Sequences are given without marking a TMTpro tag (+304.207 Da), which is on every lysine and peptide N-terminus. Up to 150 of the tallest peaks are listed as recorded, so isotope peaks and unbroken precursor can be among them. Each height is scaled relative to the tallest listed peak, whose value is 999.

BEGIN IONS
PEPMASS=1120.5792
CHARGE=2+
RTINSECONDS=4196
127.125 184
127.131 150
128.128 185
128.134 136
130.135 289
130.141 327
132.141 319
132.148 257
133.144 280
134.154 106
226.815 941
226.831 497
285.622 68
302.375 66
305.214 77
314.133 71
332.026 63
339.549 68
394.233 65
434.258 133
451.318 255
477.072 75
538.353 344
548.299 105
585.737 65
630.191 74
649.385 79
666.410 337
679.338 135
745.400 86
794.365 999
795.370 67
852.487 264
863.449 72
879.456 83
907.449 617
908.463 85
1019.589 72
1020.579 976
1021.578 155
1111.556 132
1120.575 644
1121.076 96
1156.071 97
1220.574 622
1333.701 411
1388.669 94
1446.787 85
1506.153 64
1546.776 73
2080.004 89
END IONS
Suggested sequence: ENMDLPTDPAWQSK, probability 0.99
Theoretical neutral mass: 2239.1440 Da | Matched intensity: 76% | Bonds covered: 10 of 13 | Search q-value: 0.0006 | Source protein: Glutamate--tRNA ligase (gltX, Q6MKR6) | Position in protein: 353-366 | Organism: Bdellovibrio bacteriovorus | Observed mass: 2239.144 Da | Residues the ladder does not order: P6-D8, P9-A10
Annotated peaks:
y1 451.318
y2 538.353
y3 666.410
y4 852.487
y6 1020.579
y9 1333.701
y10 1446.787
b1 434.258
b2 548.299
b3 679.338
b4 794.365
b5 907.449
b8 1220.574
b10 1388.669
y3-NH3 649.385
a5 879.456
prec 2+ 1120.575
internal PTD 314.133
intact tag 305.214
tag reporter 127.125
tag reporter 127.131
tag reporter 128.128
tag reporter 128.134
tag reporter 130.135
tag reporter 130.141
tag reporter 132.141
tag reporter 132.148
tag reporter 133.144
tag reporter 134.154
b4 M+1 795.370
y6 M+1 1021.578
prec 2+ M+1 1121.076

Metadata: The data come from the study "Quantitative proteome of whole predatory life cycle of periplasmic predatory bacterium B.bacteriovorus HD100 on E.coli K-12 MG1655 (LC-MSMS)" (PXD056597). Source organism: Bdellovibrio bacteriovorus HD100. Recorded for this sample: strain: HD100 and K-12 MG1655; material: cell pellet; genotype: wild type; medium: Ca/HEPES buffer. Peptides were produced with trypsin as the protease. Mass spectrometer: Orbitrap Fusion Lumos.